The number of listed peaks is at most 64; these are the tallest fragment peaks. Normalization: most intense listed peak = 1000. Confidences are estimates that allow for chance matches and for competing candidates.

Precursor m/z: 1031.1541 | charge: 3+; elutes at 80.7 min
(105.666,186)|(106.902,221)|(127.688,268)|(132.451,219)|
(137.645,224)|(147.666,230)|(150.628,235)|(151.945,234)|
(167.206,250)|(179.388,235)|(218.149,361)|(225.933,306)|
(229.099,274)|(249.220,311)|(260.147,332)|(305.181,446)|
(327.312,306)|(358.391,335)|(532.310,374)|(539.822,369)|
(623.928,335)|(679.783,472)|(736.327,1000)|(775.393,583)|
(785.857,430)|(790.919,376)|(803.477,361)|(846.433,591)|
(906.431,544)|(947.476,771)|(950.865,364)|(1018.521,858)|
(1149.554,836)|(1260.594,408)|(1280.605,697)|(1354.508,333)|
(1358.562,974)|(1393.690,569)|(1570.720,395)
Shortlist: {"KAMEEFFSDSGELVQIMMATANENLSAK": "90%"}
Modified residues: none
Molecular formula: C132H211N33O46S3
Precursor error: +1.8 ppm
Bond coverage: 13 of 27
Source protein: E3 ubiquitin-protein ligase UBR4 (UBR4, Q5T4S7)
Residues: 1395-1422
Protein's organism: Homo sapiens
Precursor neutral mass: 3090.440 Da
What each peak is: 218.15: y2 +AK, 305.18: y3 +S, 532.31: y5 +NL, 775.39: y7 +NE, 846.43: y8 +A, 947.48: y9 +T, 1018.52: y10 +A, 1149.55: y11 +M, 1280.61: y12 +M, 1393.69: y13 +I, 736.33: b6, 1358.56: b12, 679.78: b12++, 1570.72: b14 +LV, 785.86: b14++, 906.43: b16++ +QI

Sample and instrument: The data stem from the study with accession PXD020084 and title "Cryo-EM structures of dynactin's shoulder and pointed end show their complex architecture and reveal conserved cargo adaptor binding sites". The origin of the sample is Homo sapiens. The sample: run type: fraction series; material: purified dynactin complex from brain; treatment: BS3 crosslinking; dose: 1.5 mM BS3; time: 2 hours crosslinking at 4 °C; extract: peptide size exclusion crosslink enrichment; fraction: SEC fraction 9. For digestion, trypsin was used. Instrument used: Orbitrap Fusion Lumos.